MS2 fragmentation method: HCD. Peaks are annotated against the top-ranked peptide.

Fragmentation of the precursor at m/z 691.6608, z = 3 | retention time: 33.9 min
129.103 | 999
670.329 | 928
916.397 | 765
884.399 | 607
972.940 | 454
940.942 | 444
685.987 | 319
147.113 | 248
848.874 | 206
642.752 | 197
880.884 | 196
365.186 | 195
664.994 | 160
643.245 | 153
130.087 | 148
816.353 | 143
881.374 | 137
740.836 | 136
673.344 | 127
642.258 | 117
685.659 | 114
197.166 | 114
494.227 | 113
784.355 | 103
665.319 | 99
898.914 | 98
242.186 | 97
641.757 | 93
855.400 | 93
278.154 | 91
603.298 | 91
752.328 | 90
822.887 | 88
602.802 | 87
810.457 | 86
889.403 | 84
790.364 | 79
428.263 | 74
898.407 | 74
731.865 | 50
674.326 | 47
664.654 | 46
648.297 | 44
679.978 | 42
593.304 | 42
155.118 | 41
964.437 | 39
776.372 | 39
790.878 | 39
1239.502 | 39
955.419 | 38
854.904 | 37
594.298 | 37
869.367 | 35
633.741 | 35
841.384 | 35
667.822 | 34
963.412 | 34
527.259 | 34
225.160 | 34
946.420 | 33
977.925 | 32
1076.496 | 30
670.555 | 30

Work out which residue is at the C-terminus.
Lysine, symbol K.

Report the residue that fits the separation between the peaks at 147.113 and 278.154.
The difference is 131.041, which corresponds to methionine (M), residue mass 131.040.

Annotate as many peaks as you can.
- y1, 147.113
- y2, 278.154
- y3, 365.186
- y4, 494.227
- y5, 593.304
- y7, 869.367
- y12++, 752.328
- y13++, 816.353
- y14++, 880.884
- y15++, 916.397
- y16++, 972.940
- b2, 242.186
- b10++, 602.802
- b12++, 740.836
- b13++, 790.364
- b14++, 854.904
- b15++, 898.407
- y1-H2O, 129.103
- y1-NH3, 130.087
- y13-CH4SO++, 784.355
- y14-CH4SO++, 848.874
- y15-CH4SO++, 884.399
- y16-CH4SO++, 940.942
- y16-NH3++, 964.437
- b2-NH3, 225.160
- b10-NH3++, 594.298
- b15-H2O++, 889.403
- b16-NH3++, 955.419
- p-CH4SO+++, 670.329
- p-H2O+++, 685.659
- p-NH3+++, 685.987
- b10++ iso1, 603.298
- b15++ iso1, 898.914

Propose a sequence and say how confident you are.
- KLAEQAERYDEM(ox)VESMK | 0.99

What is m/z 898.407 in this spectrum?
The peak at m/z 898.407 belongs to b15++, i.e. the first 15 residues (KLAEQAERYDEMVES), charge 2+.

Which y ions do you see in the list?
y1, y2, y3, y4, y5, y7, y12, y13, y14, y15 and y16.

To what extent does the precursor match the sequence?
The calculated m/z is 691.6591, so the error is +2.5 ppm.